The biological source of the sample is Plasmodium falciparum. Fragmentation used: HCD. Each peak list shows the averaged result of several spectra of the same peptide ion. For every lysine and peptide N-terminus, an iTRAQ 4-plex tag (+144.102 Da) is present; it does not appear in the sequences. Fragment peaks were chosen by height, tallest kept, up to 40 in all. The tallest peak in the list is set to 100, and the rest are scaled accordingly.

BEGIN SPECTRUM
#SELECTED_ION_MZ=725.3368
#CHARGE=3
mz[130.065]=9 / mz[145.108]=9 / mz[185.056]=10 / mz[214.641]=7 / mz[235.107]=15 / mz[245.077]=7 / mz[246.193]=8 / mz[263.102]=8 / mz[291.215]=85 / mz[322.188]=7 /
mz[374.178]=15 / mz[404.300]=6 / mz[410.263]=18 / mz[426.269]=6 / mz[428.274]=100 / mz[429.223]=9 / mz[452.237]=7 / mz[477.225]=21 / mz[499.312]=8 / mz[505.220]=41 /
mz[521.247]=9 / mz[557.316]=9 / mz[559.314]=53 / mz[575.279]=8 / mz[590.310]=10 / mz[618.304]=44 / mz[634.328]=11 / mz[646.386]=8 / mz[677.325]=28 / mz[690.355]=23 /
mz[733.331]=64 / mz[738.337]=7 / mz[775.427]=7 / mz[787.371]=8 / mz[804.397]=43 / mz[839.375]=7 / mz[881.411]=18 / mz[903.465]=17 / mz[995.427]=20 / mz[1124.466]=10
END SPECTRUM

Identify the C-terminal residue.
Lysine, written K.

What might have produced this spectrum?
DNMIDFDEFVNMMHK (0.99)

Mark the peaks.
[(145.108, "whole tag"), (214.641, "y(2)++"), (235.107, "DF-CO internal"), (245.077, "DE internal"), (263.102, "DF internal"), (291.215, "y(1)"), (374.178, "b(2)"), (410.263, "y(2)-H2O"), (428.274, "y(2)"), (452.237, "y(6)++"), (477.225, "a(3)"), (505.220, "b(3)"), (559.314, "y(3)"), (590.310, "a(4)"), (618.304, "b(4)"), (690.355, "y(4)"), (733.331, "b(5)"), (787.371, "y(5)-NH3"), (804.397, "y(5)"), (903.465, "y(6)"), (995.427, "b(7)"), (1124.466, "b(8)")]

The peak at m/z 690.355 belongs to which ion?
The signal at m/z 690.355 corresponds to y(4), namely the last 4 residues (MMHK), charge 1+.

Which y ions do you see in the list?
y1, y2, y3, y4, y5 and y6.